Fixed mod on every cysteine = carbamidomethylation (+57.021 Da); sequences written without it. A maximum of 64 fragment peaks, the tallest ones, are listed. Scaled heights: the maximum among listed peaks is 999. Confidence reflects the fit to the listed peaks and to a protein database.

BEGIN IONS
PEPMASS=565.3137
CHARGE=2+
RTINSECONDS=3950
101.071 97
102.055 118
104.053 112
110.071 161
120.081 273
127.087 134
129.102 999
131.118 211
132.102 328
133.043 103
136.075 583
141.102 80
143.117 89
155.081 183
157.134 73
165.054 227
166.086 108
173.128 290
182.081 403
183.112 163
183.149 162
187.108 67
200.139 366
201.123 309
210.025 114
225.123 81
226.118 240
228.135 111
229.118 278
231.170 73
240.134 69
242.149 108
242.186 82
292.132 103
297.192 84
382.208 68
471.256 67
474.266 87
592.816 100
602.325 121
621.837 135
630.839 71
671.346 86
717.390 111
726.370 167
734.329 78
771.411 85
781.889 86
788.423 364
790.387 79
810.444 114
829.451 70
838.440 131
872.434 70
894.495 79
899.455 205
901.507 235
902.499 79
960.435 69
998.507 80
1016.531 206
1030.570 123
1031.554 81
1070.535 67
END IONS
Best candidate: IDIADRSQVL
Match confidence: 0.99
Molecular formula: C48H84N14O17
Mass error: -0.9 ppm
Share of listed intensity explained: 21%
Bond coverage: 6 of 9
Organism: Homo sapiens
Neutral mass: 1128.613 Da
Order taken from the database: D5-Q8
Ions assigned:
101.071 imm(Q)
132.102 y1
201.123 a2
229.118 b2
231.170 y2
717.390 y6
788.423 y7
899.455 b8
901.507 y8
1016.531 y9

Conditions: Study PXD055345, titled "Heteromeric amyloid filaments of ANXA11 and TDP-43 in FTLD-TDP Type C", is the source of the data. Biological source: Homo sapiens. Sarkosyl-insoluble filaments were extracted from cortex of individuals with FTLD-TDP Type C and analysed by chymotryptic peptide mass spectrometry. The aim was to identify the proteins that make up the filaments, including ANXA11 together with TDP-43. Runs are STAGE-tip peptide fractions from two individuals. Recorded for this sample: material: prefrontal cortex, sarkosyl-insoluble filament extract; clinical group: FTLD-TDP type C; extract: sarkosyl-insoluble, chymotrypsin digest; fraction: 1. The digesting enzyme was chymotrypsin. Acquired on Q Exactive Plus with HCD.